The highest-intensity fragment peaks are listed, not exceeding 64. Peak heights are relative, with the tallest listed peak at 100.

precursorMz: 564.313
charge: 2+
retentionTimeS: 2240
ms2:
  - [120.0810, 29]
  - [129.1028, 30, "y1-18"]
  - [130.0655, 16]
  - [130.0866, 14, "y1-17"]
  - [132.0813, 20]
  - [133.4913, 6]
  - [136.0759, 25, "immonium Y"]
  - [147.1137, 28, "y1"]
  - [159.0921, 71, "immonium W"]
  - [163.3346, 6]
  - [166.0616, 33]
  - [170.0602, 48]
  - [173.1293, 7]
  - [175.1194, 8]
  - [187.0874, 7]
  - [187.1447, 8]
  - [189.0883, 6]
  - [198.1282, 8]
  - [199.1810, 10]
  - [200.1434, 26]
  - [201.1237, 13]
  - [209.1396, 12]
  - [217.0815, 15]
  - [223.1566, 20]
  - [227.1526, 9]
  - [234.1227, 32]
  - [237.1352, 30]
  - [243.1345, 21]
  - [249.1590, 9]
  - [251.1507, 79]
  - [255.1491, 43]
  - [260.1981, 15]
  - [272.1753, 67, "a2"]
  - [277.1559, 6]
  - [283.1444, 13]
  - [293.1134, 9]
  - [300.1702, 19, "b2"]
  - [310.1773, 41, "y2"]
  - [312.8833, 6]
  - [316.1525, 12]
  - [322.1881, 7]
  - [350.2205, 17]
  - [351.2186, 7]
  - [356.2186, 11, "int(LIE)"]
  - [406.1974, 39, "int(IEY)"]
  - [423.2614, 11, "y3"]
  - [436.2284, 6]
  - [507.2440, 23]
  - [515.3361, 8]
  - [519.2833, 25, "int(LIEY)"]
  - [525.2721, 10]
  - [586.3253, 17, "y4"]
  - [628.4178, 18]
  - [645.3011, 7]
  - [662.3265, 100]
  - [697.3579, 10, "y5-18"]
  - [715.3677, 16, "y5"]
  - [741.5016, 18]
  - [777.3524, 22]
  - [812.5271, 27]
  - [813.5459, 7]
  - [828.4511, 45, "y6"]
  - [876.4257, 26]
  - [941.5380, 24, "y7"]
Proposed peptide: WLIEYIYK
Chance of being right: 99%
Mods: none
Formula: C58H82N10O13
Monoisotopic mass: 1126.6063 Da
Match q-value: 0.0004
Precursor neutral mass: 1126.611 Da
Residues whose order the peaks leave open: none
Another precursor seems to contribute: LHVDPENFR/2 at m/z 563.79, with 175.1194 [y1]; 251.1507 [b2]; 322.1881 [y2]; 350.2205 [b3]; 436.2284 [y3]; 662.3265 [y5]; 777.3524 [y6]; 876.4257 [y7]

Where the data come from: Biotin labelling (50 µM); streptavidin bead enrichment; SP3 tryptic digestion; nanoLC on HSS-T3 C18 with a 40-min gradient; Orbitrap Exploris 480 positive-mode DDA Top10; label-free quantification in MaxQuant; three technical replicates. Sample details: organism: Plasmodium falciparum; strain: NF54; extract: streptavidin pull-down of biotinylated proteins; method: nanoLC-MS/MS Orbitrap Exploris 480 DDA positive mode. The protease used was trypsin. The data were collected using HCD fragmentation.